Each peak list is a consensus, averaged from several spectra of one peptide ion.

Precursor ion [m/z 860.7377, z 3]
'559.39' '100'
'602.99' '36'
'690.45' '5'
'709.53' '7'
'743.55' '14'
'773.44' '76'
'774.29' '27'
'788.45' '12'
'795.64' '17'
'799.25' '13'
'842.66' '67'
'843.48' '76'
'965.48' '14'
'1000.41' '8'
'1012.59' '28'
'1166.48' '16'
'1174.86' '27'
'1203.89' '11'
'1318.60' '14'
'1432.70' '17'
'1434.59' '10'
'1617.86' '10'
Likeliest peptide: (ac)-M(ox)IS(ph)RSYTNLLDLASGNFPVMGR 25%; (ac)-M(ox)ISRS(ph)YTNLLDLASGNFPVMGR 25%; (ac)-M(ox)ISRSY(ph)TNLLDLASGNFPVMGR 15%; (ac)-M(ox)ISRSYT(ph)NLLDLASGNFPVMGR 15%
Same sequence; the site is what is uncertain.
Annotated peaks under the best match:
- 559.39: y5
- 602.99: b9++
- 1432.70: b11
- 773.44: b12++
- 1174.86: b20++
- 1203.89: b21++
- 843.48: b14-H2O++
- 1166.48: b20-NH3++ or b20-H2O++

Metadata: The origin of the sample is Arabidopsis thaliana. Ion dissociation was performed by CID. Fragment tolerance: 0.5 m/z.